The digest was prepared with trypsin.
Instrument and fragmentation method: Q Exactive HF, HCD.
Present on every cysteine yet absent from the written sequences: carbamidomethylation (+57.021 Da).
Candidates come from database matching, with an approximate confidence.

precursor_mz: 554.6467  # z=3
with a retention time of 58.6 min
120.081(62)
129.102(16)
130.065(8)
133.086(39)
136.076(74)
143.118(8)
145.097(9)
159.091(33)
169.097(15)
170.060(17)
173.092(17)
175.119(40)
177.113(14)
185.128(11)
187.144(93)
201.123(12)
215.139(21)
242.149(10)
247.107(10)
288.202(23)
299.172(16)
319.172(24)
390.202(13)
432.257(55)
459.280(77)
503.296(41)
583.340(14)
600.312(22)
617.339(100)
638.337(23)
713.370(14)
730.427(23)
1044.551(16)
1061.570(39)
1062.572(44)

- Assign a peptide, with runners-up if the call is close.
  #1 TLTATLPAYLNALSGR, 99%

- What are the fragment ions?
  imm Y (136.076), int(TA-CO) (145.097), int(PA) (169.097), int(TA) (173.092), y1 (175.119), int(AL) (185.128), a2 (187.144), int(LS) (201.123), b2 (215.139), int(LNA) (299.172), y3 (319.172), y4 (432.257), y5 (503.296), b6-H2O (583.340), y6-NH3 (600.312), y6 (617.339), y7 (730.427), y10-NH3 (1044.551), y10 (1061.570), y10 iso1 (1062.572)

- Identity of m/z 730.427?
  m/z 730.427 is due to y7, that is, the last 7 residues (LNALSGR), charge 1+.

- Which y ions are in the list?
  y1, y3, y4, y5, y6, y7 and y10.

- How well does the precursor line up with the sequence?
  By calculation the m/z is 554.6455, which means an error of +2.1 ppm.

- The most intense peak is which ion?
  The ion at m/z 617.339 is y6, corresponding to the last 6 residues (NALSGR), charge 1+.